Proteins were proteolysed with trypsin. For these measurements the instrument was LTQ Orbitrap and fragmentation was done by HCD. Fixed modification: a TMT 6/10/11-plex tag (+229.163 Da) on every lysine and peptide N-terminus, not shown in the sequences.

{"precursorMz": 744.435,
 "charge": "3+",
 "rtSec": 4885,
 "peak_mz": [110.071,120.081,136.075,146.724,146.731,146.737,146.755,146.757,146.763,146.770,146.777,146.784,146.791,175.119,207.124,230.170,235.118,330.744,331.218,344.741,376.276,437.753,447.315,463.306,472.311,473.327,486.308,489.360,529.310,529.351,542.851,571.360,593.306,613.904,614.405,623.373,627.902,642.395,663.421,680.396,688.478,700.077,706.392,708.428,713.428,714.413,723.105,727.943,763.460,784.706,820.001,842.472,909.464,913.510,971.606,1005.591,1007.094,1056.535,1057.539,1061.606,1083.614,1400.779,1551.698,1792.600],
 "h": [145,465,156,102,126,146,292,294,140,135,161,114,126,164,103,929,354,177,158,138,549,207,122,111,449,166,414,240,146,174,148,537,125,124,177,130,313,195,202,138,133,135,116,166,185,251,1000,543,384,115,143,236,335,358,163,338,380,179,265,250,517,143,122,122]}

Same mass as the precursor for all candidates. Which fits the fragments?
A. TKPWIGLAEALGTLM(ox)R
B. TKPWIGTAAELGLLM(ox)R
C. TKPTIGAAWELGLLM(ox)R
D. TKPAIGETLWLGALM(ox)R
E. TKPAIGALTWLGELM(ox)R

Answer: A, TKPWIGLAEALGTLM(ox)R.

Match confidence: 99%
Fragment assignments: 175.119 y1, 230.170 cleaved tag, 331.218 b1, 344.741 b2²⁺, 486.308 b4²⁺, 529.310 y5-CH4SO, 542.851 b5²⁺, 571.360 b6²⁺, 593.306 y5, 627.902 b7²⁺, 642.395 y6-CH4SO, 663.421 b8²⁺, 688.478 b2, 706.392 y6, 713.428 y7-CH4SO, 723.105 prec-CH4SO³⁺, 727.943 b9²⁺, 763.460 b10²⁺, 820.001 b11²⁺, 842.472 y8-CH4SO, 913.510 y9-CH4SO, 971.606 b4, 1083.614 y11-CH4SO